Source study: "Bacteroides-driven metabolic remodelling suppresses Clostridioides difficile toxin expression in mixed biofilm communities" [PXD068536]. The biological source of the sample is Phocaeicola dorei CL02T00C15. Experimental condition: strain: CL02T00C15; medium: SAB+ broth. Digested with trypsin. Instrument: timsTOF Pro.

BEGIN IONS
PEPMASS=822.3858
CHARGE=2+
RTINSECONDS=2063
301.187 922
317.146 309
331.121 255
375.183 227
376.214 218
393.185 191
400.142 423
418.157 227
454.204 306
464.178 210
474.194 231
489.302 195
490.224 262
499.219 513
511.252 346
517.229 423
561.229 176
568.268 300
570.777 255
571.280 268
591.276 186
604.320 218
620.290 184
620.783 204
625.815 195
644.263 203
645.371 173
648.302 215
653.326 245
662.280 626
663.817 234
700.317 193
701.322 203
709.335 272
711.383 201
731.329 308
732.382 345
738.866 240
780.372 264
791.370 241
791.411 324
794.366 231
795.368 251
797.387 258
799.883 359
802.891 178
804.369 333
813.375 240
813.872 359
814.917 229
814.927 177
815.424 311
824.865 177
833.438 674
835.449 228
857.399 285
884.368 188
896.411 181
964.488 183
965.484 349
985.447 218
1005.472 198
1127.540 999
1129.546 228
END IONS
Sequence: GDGTSVYMTQDIGTAK (very high, 99%)
Chemical formula: C68H110N18O27S | Precursor mass error: +3.8 ppm | From protein: Arginine--tRNA ligase (argS, A0A4R4G9H1) | Location: 334-349 | Organism: Phocaeicola dorei | Residues whose order the peaks leave open: G1-T4, G13-K16
Fragment annotation: 376.21 y4 | 489.30 y5 | 604.32 y6 | 732.38 y7 | 833.44 y8 | 964.49 y9 | 1127.54 y10 | 331.12 b4 | 418.16 b5 | 517.23 b6 | 301.19 y3-H2O | 815.42 y8-H2O | 400.14 b5-H2O | 499.22 b6-H2O | 662.28 b7-H2O | 813.38 precursor-H2O²⁺ | 813.87 precursor-NH3²⁺